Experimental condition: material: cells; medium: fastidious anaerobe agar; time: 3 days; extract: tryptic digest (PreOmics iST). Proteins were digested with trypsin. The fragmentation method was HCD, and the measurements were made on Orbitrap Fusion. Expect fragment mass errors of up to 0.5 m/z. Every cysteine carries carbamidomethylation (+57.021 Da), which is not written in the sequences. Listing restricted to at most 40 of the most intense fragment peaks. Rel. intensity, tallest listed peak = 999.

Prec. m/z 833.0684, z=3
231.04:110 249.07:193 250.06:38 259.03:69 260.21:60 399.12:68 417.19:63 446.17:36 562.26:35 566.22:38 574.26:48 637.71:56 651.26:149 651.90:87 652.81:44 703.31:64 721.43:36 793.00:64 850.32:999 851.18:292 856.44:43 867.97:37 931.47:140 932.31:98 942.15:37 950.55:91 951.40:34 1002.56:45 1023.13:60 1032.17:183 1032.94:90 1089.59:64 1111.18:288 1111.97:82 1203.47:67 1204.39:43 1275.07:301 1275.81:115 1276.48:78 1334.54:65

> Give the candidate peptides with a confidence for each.
- EFGTYDSLHLMNSAVEEQSVLK (99%)

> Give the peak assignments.
249.07: a2, 259.03: b2-H2O, 446.17: y4, 574.26: y5, 703.31: y6, 793.00: y14^2, 931.47: y8, 932.31: y8 iso1, 950.55: y17^2, 1002.56: y9, 1023.13: y18-H2O^2, 1032.17: y18^2, 1089.59: y10, 1111.18: y20^2, 1203.47: y11, 1204.39: y11 iso1, 1276.48: b11-H2O, 1334.54: y12

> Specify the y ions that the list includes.
y4, y5, y6, y8, y9, y10, y11, y12, y14, y17, y18 and y20.

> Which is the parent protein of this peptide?
Uncharacterized protein (HMPREF0389_01455, D6GTL7), residues 121 to 142.

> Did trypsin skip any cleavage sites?
No site was missed.

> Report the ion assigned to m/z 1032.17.
The m/z 1032.17 peak is y18^2, meaning the last 18 residues (YDSLHLMNSAVEEQSVLK), charge 2+.